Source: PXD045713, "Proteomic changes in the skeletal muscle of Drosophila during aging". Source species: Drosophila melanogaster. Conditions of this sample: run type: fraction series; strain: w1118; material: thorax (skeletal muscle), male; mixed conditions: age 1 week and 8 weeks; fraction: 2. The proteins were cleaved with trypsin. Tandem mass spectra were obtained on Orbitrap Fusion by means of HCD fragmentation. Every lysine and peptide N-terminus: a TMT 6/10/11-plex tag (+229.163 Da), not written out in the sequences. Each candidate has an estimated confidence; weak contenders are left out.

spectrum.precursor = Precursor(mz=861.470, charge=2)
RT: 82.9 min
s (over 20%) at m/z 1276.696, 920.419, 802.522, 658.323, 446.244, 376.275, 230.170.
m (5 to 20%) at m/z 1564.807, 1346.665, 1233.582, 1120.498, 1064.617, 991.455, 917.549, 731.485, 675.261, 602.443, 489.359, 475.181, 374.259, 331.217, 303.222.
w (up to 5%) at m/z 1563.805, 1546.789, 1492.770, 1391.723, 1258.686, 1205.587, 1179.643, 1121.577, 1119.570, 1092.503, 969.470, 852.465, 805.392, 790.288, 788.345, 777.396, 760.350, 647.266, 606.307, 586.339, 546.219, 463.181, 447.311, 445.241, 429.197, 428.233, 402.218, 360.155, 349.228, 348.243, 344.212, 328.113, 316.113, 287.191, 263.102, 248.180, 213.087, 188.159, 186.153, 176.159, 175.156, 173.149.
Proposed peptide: TDPDFDAELIK (confident)
Chemical formula: C72[13C]8H126N14[15N]2O25
Share of listed intensity explained: 86%
Bond coverage: 10 of 10
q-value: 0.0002
From protein: Tequila, isoform G (teq, Q9VSU2)
Location: 2020-2030
Measured neutral mass: 1720.925 Da
Peak annotations:
int. DP	213.087
cleaved tag	230.170
int. DF	263.102
a1	303.222
int. DAE	316.113
int. DPD	328.113
b1	331.217
int. PDF	360.155
y1	376.275
b2-H2O	428.233
int. DAEL	429.197
b2	446.244
int. FDAE	463.181
int. DPDF	475.181
y2	489.359
int. PDFDA	546.219
y3	602.443
b4	658.323
int. PDFDAE	675.261
y4	731.485
a5	777.396
y5	802.522
b5	805.392
precursor-H2O^2	852.465
y6	917.549
b6	920.419
b7	991.455
y7	1064.617
a8	1092.503
b8	1120.498
y8	1179.643
a9	1205.587
b9	1233.582
y9-H2O	1258.686
y9	1276.696
b10	1346.665
y10	1391.723